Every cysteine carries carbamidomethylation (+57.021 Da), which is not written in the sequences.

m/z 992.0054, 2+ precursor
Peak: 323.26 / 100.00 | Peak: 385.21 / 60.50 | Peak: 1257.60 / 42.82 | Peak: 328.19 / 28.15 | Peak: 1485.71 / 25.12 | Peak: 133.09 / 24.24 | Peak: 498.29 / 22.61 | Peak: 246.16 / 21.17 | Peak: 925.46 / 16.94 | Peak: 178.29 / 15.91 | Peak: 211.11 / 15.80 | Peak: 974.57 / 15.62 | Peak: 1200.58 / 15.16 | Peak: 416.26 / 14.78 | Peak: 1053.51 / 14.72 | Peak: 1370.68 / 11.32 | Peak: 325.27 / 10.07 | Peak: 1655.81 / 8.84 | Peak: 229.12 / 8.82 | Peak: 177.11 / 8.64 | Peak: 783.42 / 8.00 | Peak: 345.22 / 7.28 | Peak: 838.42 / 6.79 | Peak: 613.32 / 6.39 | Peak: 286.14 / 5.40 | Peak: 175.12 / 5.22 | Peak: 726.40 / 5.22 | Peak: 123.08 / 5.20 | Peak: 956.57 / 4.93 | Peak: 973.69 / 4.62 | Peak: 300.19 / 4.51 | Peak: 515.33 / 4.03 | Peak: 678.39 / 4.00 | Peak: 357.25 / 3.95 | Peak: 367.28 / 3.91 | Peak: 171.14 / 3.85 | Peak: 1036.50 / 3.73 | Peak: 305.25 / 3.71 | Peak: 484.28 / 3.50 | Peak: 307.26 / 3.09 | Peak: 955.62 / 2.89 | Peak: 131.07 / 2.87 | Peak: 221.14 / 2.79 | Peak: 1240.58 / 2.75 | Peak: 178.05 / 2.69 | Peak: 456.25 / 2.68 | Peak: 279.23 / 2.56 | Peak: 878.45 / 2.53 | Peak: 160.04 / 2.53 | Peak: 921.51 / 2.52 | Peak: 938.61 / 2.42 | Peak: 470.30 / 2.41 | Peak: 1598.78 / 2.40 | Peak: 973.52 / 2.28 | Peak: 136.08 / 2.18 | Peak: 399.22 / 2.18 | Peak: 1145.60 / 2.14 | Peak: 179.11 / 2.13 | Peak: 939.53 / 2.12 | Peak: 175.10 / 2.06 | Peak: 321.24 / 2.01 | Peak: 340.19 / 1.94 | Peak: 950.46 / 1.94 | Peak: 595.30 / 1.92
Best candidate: (ac)-SVVGIDLGFQSCYVAVAR
Probability correct: 99%
Modified residues: acetylation on the N-terminus
Theoretical neutral mass: 1981.9931 Da
Precursor error: +1.6 ppm
Matched intensity: 59%
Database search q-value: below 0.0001
Protein match: Heat shock 70 kDa protein 4 (Hspa4, Q61316)
Taxon: Mus musculus
Order not shown by the fragments: S1-V2
Fragment assignments:
ion	m/z
Y immonium	136.08
y1	175.12
b2-H2O	211.11
b2	229.12
y2	246.16
int GID	286.14
a3	300.19
b3	328.19
y3	345.22
b4	385.21
int GIDL	399.22
y4	416.26
a5	470.30
b5	498.29
y5	515.33
b6-H2O	595.30
b6	613.32
y6	678.39
b7	726.40
b8	783.42
y7	838.42
y8	925.46
y9	1053.51
y10	1200.58
y11-NH3	1240.58
y11	1257.60
y12	1370.68
y13	1485.71
y15	1655.81

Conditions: Organism: Mus musculus. Sample conditions: material: chromatoid body from testis; genotype: control (Smg6 floxed, Ngn3-Cre negative); extract: DDX4 immunoprecipitation (chromatoid body isolation). Enzyme used for proteolysis: trypsin. Instrument used: LTQ Orbitrap Elite. Fragmentation used: HCD.